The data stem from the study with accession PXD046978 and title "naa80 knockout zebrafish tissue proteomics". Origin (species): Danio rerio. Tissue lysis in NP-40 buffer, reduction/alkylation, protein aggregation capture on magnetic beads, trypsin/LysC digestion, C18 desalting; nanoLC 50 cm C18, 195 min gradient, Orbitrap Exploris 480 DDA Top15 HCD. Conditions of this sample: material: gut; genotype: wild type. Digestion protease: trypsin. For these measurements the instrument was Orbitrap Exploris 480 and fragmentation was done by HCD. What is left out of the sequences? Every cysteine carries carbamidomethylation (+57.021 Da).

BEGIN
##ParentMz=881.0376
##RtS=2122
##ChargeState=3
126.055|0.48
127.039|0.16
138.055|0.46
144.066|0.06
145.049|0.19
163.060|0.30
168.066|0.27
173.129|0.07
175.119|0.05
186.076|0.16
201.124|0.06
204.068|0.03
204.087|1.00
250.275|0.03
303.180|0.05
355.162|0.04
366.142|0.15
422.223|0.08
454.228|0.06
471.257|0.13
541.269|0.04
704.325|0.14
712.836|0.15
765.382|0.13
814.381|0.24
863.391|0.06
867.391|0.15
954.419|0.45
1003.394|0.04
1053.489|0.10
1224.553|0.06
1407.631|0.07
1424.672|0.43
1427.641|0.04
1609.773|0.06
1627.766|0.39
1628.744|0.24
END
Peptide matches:
  SLGN[Glycan:HexNAc2Hex5]VSGCDISSTK (confidence 90%)
Modifications: an N-glycan of composition HexNAc2Hex5 on N4; Molecular formula: C102H173N19O59S; Error: +2.6 ppm; Explained intensity: 62%; Protein: Uncharacterized protein ces2b (ces2b, A0A8M9PZ17); Location: 795-808; Observed mass: 2640.091 Da; Order not fixed by the main ion series: S1-L2, G3-N4, G7-I10, S11-K14
Peaks accounted for:
mz,ion
204.087,ox HexNAc
138.055,ox HexNAc fragment
954.419,y9
1424.672,Y0
168.066,ox HexNAc-2H2O
814.381,Y1^2
186.076,ox HexNAc-H2O
867.391,y8
712.836,Y0^2
366.142,ox HexHexNAc
471.257,b5
1053.489,y10
422.223,y4
173.129,a2
1224.553,y12
454.228,b5-17
201.124,b2
144.066,ox HexNAc fragment
355.162,b4-17